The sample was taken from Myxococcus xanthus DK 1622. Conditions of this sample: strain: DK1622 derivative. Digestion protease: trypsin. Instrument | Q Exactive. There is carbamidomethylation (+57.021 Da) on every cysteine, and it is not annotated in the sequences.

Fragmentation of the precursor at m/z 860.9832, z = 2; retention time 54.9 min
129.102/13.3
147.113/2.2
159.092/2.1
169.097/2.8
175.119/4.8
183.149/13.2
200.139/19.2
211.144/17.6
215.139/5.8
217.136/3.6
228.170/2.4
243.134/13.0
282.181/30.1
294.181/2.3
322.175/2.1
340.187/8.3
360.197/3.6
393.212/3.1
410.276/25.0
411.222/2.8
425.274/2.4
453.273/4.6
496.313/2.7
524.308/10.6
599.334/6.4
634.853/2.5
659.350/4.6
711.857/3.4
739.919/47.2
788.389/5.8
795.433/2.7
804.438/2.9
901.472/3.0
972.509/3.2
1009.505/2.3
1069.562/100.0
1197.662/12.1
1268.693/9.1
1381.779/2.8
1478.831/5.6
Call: IEPLAKPAIEAVEQGR (near certain)
Bonds covered: 12 of 15
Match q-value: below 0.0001
Protein match: Valine--tRNA ligase (valS, Q1D3Z2)
Residues: 369-384
Measured neutral mass: 1719.952 Da
Stretches of unproven order: A11-E13, Q14-G15
Peak labels:
internal-PA: 169.097
y1: 175.119
internal-PL-CO: 183.149
internal-AK: 200.139
internal-PL: 211.144
a2: 215.139
b2: 243.134
internal-PLA: 282.181
b3-H2O: 322.175
b3: 340.187
y3: 360.197
internal-PLAK: 410.276
internal-EPLA: 411.222
a4: 425.274
b4: 453.273
a5: 496.313
b5: 524.308
y11^2: 599.334
y12^2: 634.853
y6: 659.350
y14^2: 739.919
y7: 788.389
y15-H2O^2: 795.433
y15^2: 804.438
y8: 901.472
y9: 972.509
y10: 1069.562
y11: 1197.662
y12: 1268.693
y13: 1381.779
y14: 1478.831